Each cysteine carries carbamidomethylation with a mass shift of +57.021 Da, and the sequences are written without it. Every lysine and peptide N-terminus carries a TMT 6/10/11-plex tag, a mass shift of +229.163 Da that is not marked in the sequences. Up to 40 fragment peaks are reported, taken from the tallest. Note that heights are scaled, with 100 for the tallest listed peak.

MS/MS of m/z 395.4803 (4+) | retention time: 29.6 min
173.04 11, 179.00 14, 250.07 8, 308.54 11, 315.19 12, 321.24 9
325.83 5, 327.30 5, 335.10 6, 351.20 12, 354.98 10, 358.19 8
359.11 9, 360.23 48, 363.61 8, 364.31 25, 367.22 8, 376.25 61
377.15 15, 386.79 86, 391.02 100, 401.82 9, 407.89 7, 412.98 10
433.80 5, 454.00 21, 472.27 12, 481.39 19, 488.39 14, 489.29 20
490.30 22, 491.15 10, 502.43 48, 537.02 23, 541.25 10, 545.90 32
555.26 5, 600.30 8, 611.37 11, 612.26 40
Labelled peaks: 327.30 y(6)(3+), 359.11 b(1), 360.23 b(4)-H2O(2+), 376.25 y(1), 377.15 y(1) iso1, 391.02 prec-H2O(4+), 407.89 y(8)(3+), 433.80 b(5)(2+), 472.27 b(2), 489.29 y(2), 490.30 y(6)(2+), 502.43 b(6)(2+), 545.90 b(7)(2+), 600.30 b(3)
Best match: ELQHEHSLK [0.99]
Calculated mass: 1577.8931 Da
Precursor error: -0.7 ppm
Intensity explained: 49%
From protein: Protocadherin Fat 1 (FAT1, Q14517)
Taxon: Homo sapiens
Measured neutral mass: 1577.892 Da

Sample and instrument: The sample was obtained from Homo sapiens. Recorded for this sample: fraction: 18. The digest was prepared with trypsin. The fragmentation method was CID, and the measurements were made on Orbitrap Fusion Lumos. Fragment masses are of low resolution, good to about 0.5 m/z.